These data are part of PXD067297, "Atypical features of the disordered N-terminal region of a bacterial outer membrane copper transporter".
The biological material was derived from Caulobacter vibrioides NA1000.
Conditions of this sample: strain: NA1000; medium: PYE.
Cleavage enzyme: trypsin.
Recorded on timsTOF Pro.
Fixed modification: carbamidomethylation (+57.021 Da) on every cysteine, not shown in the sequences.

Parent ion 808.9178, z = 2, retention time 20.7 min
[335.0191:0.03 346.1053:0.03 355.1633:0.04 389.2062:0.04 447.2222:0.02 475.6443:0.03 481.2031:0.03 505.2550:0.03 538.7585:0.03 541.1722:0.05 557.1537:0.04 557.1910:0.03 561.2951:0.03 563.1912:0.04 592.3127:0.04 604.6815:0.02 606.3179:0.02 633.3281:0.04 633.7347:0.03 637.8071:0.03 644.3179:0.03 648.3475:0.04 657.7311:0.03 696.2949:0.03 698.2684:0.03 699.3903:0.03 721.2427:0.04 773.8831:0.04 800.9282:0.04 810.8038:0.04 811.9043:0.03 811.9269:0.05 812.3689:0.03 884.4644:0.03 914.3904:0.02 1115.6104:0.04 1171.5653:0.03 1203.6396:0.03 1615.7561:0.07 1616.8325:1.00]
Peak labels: 561.2951 y4+; 1171.5653 b11+; 592.3127 y10-H2O++; 1616.8325 prec+
Ranking:
- TADKSPVKNDDLWK, tentative, 60%
Precursor neutral mass: 1615.821 Da